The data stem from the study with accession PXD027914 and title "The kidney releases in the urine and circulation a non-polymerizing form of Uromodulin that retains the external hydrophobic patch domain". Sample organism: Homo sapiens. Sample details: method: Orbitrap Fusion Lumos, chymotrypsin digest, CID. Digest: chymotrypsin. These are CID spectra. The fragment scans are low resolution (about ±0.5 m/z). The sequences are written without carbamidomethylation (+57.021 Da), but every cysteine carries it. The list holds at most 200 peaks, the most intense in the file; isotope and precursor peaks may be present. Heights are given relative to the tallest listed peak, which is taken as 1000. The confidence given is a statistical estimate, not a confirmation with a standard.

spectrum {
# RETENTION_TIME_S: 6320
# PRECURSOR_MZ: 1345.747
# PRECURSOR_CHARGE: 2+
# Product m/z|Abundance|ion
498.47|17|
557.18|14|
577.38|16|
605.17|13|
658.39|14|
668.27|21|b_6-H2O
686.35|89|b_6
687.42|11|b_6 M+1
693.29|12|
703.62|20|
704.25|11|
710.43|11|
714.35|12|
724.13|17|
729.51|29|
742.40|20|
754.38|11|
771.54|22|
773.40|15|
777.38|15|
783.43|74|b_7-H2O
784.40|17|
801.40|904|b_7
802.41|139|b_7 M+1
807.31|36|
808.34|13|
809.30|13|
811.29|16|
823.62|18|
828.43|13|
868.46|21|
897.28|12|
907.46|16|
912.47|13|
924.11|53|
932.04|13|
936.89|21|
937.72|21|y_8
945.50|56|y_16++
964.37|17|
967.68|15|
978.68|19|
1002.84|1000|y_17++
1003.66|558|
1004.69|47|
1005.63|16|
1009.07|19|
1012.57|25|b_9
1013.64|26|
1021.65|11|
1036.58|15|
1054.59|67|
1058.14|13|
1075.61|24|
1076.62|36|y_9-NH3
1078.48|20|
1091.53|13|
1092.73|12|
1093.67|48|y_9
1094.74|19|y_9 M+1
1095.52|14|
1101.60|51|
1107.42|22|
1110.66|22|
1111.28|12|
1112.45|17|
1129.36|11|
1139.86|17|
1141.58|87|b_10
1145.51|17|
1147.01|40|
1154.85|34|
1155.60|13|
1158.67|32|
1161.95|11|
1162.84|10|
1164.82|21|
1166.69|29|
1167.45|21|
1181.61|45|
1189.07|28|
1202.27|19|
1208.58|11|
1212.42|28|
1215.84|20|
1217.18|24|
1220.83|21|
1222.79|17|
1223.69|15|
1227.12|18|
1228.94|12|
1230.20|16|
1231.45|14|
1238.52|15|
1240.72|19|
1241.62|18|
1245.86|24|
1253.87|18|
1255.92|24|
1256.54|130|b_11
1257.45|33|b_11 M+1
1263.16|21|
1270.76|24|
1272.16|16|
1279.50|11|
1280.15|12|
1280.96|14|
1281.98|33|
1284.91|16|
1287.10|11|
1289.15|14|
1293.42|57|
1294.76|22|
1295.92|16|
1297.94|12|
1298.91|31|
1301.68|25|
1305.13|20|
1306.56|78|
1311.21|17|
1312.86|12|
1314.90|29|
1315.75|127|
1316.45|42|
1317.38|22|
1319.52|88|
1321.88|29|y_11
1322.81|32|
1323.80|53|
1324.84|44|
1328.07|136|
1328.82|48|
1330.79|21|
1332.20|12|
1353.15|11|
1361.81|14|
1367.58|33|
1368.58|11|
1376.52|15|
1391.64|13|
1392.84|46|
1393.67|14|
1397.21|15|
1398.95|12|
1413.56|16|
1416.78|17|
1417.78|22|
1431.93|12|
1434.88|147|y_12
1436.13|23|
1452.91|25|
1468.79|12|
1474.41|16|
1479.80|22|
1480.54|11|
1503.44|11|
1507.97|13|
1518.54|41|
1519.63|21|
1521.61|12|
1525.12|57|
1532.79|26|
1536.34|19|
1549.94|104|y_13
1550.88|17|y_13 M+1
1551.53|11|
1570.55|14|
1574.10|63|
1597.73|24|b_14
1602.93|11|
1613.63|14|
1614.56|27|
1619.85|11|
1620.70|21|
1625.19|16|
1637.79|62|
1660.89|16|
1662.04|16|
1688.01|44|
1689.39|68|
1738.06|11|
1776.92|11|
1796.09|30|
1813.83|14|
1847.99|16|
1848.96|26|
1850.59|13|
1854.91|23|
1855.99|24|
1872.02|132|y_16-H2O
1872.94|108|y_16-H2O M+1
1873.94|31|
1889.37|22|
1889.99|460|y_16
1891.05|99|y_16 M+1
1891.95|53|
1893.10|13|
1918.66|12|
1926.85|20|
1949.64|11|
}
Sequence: IIRSSEDPNEDIVERNIRIIVPL, very likely
Formula: C117H200N34O38
Matched intensity: 45%
Source protein: Immunoglobulin J chain (JCHAIN, P01591)
Organism: Homo sapiens
Stretches of unproven order: I1-E6, P8-N9, V13-E14, N16-L23